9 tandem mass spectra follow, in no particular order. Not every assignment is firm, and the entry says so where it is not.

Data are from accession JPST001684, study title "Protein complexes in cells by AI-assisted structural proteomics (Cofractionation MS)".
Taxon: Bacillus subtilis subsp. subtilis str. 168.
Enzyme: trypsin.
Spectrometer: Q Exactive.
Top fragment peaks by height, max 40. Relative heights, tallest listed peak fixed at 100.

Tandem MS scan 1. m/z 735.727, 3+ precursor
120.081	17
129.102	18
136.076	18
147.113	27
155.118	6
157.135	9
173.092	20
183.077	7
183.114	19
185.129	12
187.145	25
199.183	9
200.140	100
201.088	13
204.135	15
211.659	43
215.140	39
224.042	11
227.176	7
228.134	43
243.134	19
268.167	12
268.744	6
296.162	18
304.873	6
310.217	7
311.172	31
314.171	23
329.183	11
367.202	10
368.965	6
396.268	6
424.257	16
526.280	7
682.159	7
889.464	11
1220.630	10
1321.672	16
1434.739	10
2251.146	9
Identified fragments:
147.113 y(1)
889.464 y(7)
1220.630 y(10)
1321.672 y(11)
1434.739 y(12)
228.134 b(2)
329.183 b(3)
129.102 y(1)-H2O
311.172 b(3)-H2O
424.257 b(4)-H2O
200.140 a(2)
Suggested sequence: NLTLIESITSMIEKEENIK
Confidence in the match: 90%
Monoisotopic mass: 2204.1610 Da
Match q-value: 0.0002
Protein match: DNA polymerase III subunit alpha (dnaE, O34623)
Position in protein: 541-559

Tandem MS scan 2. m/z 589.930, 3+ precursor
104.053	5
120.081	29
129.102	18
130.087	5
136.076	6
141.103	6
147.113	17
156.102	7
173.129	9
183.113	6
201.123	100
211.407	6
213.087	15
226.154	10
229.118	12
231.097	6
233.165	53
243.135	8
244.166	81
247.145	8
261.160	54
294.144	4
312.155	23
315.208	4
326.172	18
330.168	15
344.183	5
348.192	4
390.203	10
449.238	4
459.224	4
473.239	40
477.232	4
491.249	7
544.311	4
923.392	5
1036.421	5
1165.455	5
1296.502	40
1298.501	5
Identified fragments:
147.113 y(1)
244.166 y(2)
229.118 b(2)
923.392 b(7)
129.102 y(1)-H2O
130.087 y(1)-NH3
226.154 y(2)-H2O
201.123 a(2)
104.053 Imm-M
136.076 Imm-Y
Suggested sequence: DIMEYRDLDEEDPK
Confidence in the match: 90%
Monoisotopic mass: 1766.7669 Da
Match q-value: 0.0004
Protein match: Succinate--CoA ligase [ADP-forming] subunit beta (sucC, P80886)
Position in protein: 228-241

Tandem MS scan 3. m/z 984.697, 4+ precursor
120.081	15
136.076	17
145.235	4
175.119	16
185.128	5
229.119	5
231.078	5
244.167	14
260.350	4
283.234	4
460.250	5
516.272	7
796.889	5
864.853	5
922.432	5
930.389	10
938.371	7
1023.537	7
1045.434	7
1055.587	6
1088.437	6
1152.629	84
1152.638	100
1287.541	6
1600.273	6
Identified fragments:
175.119 y(1)
460.250 y(4)
1055.587 y(11)
1152.638 y(12)
864.853 b(15)^2
938.371 b(16)^2
185.128 internal-AL
229.119 internal-VE
120.081 Imm-F
136.076 Imm-Y
Suggested sequence: EREAGNDEAHLM(ox)DEDFVEALEYGM(ox)PPTGGLGIGIDR
Confidence in the match: 60%
Other contenders: another sequence or form 40%

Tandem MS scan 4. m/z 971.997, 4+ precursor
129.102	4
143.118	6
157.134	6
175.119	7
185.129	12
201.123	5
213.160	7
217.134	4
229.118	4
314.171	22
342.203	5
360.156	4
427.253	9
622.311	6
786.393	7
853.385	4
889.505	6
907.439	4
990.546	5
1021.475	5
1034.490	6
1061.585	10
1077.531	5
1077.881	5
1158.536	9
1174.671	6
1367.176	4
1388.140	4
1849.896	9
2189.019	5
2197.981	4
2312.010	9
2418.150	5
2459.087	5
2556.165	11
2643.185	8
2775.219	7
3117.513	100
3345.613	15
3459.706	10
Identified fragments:
2189.019 y(20)
2418.150 y(22)
1367.176 y(25)^2
3117.513 y(28)
1077.531 y(29)^3
3345.613 y(30)
185.129 b(2)
314.171 b(3)
427.253 b(4)
129.102 y(1)-H2O
1158.536 y(10)-NH3
157.134 a(2)
201.123 internal-LD-CO
229.118 internal-LD
342.203 internal-LLD
Suggested sequence: LAELLDIPC[+71.0371]ITTITKLEINGTDAEAERDVEGDVEK
Confidence in the match: 90%
Protein match: Electron transfer flavoprotein subunit beta (etfB, P94550)
Position in protein: 131-165

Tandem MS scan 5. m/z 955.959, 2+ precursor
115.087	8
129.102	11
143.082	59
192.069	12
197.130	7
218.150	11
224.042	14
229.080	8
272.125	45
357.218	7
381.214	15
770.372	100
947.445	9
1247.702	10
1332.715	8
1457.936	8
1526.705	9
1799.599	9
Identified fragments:
218.150 y(2)
381.214 y(3)
770.372 y(6)
1526.705 y(13)
143.082 b(2)
272.125 b(3)
129.102 y(1)-H2O
115.087 a(2)
947.445 prec-NH3^2
Suggested sequence: AAEITGNQENIPYEYAK
Confidence in the match: 90%
Monoisotopic mass: 1909.9058 Da
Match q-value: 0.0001
Protein match: Proline-responsive transcriptional activator PutR (putR, P94393)
Position in protein: 295-311

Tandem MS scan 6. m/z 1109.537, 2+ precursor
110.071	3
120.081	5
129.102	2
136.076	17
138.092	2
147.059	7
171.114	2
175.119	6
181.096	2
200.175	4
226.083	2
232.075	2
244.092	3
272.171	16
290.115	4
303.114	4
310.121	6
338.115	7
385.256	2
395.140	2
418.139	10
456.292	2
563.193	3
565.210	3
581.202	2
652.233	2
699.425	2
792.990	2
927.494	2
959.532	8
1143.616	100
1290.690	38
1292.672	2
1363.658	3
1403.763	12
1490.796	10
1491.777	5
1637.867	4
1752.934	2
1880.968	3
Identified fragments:
175.119 y(1)
272.171 y(2)
385.256 y(3)
456.292 y(4)
959.532 y(9)
1143.616 y(11)
1290.690 y(12)
1403.763 y(13)
1490.796 y(14)
1637.867 y(15)
1880.968 y(18)
338.115 b(2)
395.140 b(3)
581.202 b(5)
563.193 b(5)-H2O
310.121 a(2)
171.114 internal-VA
232.075 internal-C[+71.0371]G
244.092 internal-GAD
303.114 internal-C[+71.0371]GA
418.139 internal-C[+71.0371]GAD
120.081 Imm-F
136.076 Imm-Y
Suggested sequence: YC[+71.0371]GADFSLFPSPYGSVALPR
Confidence in the match: 90%
Protein match: 2,3-diketo-5-methylthiopentyl-1-phosphate enolase (mtnW, O31666)
Position in protein: 285-304

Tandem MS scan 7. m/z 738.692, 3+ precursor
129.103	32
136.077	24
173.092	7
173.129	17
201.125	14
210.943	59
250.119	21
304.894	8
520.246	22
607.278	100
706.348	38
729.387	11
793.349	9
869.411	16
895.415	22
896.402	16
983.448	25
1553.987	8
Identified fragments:
520.246 y(5)
607.278 y(6)
706.348 y(7)
869.411 y(8)
983.448 y(9)
136.077 Imm-Y
Suggested sequence: DNKVTEGSTVSINYVSGSSNR
Confidence in the match: 90%
Monoisotopic mass: 2213.0560 Da
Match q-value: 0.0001
Protein match: Purine biosynthesis transcriptional repressor PurR (purR, P37551)
Position in protein: 162-182

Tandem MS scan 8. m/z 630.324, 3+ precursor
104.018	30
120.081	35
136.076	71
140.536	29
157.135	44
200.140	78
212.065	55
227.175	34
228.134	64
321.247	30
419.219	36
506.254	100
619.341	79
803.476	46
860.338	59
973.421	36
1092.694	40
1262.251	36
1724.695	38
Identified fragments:
419.219 y(4)
506.254 y(5)
619.341 y(6)
803.476 y(8)
860.338 b(8)
973.421 b(9)
227.175 internal-IL
228.134 internal-GGI
120.081 Imm-F
Suggested sequence: TFHC[+71.0371]EGGGILALLSGSQK
Confidence in the match: 90%
Protein match: Tetraprenyl-beta-curcumene synthase (ytpB, O34707)
Position in protein: 53-70

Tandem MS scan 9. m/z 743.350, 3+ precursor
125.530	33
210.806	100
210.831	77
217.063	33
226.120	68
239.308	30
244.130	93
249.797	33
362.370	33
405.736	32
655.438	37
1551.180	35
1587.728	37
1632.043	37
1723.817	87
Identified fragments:
1723.817 y(17)
244.130 b(3)
226.120 b(3)-H2O
Suggested sequence: GSVM(ox)NPNDHPHGGGEGRAPIGR
Confidence in the match: 60%
Other contenders: another sequence or form 40%